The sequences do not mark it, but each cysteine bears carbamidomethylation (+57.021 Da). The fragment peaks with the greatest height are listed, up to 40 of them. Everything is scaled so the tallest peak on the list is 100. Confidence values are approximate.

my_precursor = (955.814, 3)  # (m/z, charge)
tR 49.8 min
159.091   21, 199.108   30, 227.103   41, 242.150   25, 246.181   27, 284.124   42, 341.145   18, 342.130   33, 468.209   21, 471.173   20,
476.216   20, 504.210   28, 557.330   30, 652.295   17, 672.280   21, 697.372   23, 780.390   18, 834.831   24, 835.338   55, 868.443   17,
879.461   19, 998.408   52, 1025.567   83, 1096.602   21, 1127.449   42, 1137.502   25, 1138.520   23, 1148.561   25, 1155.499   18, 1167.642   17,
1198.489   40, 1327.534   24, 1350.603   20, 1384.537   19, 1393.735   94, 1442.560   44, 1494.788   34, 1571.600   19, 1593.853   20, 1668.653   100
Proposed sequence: YGPGEPSPASETVVTPEAAPEKNPVDVK, 0.90
Mods: none; Chemical formula: C126H197N31O45; Share of listed intensity explained: 39%; Cleavages seen: 9 of 27; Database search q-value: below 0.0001; Organism: Zalophus californianus; Observed mass: 2864.420 Da
Peak annotations: 246.181 y2; 284.124 int PGE; 341.145 int GPGE; 468.209 int PGEPS; 476.216 a5; 504.210 b5; 557.330 y5; 697.372 y13²⁺; 1025.567 y9; 1096.602 y10; 1155.499 b12-H2O; 1167.642 y11; 1393.735 y13; 1494.788 y14; 1593.853 y15

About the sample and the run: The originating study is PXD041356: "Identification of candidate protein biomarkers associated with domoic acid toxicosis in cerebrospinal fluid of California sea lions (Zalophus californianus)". Source species: Zalophus californianus. Experimental condition: material: cerebrospinal fluid; setting: stranded animals in rehabilitation, collected post-mortem. Digestion was done with trypsin. Instrument of acquisition: Orbitrap Fusion Lumos.